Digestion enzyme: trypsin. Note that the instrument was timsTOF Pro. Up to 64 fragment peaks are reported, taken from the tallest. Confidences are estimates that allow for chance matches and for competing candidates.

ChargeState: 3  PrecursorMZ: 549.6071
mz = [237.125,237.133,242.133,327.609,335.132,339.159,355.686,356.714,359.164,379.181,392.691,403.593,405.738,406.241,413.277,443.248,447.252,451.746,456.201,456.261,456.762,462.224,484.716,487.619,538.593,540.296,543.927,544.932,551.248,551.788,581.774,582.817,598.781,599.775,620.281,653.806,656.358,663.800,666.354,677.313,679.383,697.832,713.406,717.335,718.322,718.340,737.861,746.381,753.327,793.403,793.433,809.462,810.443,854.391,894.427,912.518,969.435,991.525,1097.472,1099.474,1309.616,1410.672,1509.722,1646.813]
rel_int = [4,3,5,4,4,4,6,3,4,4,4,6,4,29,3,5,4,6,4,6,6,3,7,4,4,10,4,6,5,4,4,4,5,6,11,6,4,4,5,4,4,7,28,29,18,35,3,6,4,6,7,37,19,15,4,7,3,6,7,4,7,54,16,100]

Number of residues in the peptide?
Number of residues: 14.

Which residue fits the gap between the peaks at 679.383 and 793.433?
The residue matching the gap of 114.050 is asparagine (N), residue mass 114.043.

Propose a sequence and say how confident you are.
HVTLVENHPC[Carbamidomethyl]EGVR
How sure: 99%

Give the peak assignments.
237.133 is b2 | 359.164 is y6(2+) | 443.248 is int(TLVE) | 484.716 is y8(2+) | 543.927 is prec-NH3(3+) | 598.781 is y10(2+) | 620.281 is y5 | 679.383 is b6 | 717.335 is y6 | 746.381 is y13-H2O(2+) | 793.433 is b7 | 854.391 is y7 | 1097.472 is y9 | 1309.616 is y11 | 1410.672 is y12 | 1509.722 is y13

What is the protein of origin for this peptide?
UDP-N-acetylglucosamine 4,6-dehydratase/UDP-D-quinovosamine 4-dehydrogenase (CCNA_03316, A0A0H3CEK5), residues 371 to 384.

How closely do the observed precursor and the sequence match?
The theoretical value, m/z 549.6071, yields a relative error of 0.0 ppm.